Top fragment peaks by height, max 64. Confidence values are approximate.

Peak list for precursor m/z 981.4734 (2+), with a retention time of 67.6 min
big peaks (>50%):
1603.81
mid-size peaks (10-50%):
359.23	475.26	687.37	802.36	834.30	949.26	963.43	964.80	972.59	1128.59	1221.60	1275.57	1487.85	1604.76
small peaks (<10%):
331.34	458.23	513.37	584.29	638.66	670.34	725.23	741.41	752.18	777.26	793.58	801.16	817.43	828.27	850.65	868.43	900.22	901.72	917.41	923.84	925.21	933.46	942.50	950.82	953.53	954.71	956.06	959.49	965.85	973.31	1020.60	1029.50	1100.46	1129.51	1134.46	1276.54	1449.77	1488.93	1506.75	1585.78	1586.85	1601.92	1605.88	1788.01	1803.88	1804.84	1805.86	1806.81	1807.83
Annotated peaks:
475.26  y(3) +NWR
687.37  y(5) +PD
834.30  y(6) +F
933.46  y(7) +V
1020.60  y(8) +S
1134.46  y(9) +N
1221.60  y(10) +S
1449.77  y(12) +PM
1506.75  y(13) +G
1603.81  y(14) +P
802.36  y(14) 2+
359.23  b(1) +[+229.1629]-E
513.37  b(3) +PG
741.41  b(5) +PM
942.50  b(7) +SN
1029.50  b(8) +S
1128.59  b(9) +V
1275.57  b(10) +F
1487.85  b(12) +PD
1601.92  b(13) +N
1788.01  b(14) +W
670.34  y(5)-NH3
817.43  y(6)-NH3
1585.78  y(14)-H2O
331.34  a(1)
972.59  p-H2O 2+
1129.51  b(9) M+1
1276.54  b(10) M+1
1488.93  b(12) M+1
1604.76  y(14) M+1
Call: [+229.1629]-EPGPMSNSVFPDNWR, high, 99%
Modifications: a TMT 6/10/11-plex tag on the N-terminus
Calculated monoisotopic mass: 1960.9304 Da
Share of listed intensity explained: 73%
Cleavages seen: 12 of 14
Taxon: Mus musculus
Order not fixed by the main ion series: P4-M5, P11-D12

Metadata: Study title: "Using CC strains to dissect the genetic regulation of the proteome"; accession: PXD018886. The sample derives from Mus musculus. Digestion of the proteins employed trypsin. Recorded with CID fragmentation (instrument: Orbitrap Fusion Lumos). Fragments were measured at unit resolution, so match them within 0.5 m/z.